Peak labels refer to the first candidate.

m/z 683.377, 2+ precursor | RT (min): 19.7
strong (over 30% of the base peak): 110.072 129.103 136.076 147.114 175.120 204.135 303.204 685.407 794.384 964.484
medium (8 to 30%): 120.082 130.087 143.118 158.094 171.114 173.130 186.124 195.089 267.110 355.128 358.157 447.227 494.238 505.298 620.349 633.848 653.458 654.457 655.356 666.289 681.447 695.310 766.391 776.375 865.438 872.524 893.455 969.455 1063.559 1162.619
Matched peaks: y1 +K 147.114 | y2 +G 204.135 | y3 +V 303.204 | y9 872.524 | y10(2+) +H 505.298 | y13(2+) +AGE 633.848 | b2 +VA 171.114 | b5 +GEH 494.238 | b7 +NS 695.310 | b8 +V 794.384 | b9 +V 893.455 | b9(2+) 447.227 | b10 +A 964.484 | b11 +V 1063.559 | b12 +V 1162.619 | y1-H2O 129.103 | y1-NH3 130.087 | y2-H2O 186.124 | b8-H2O 776.375 | a2 143.118 | a8 766.391 | EH internal 267.110 | imm. H 110.072
Best match: VAGEHNSVVAVVGK 99%
Mods: none | Share of listed intensity explained: 68%

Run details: The proteins were cleaved with trypsin. Fragmentation was carried out by HCD.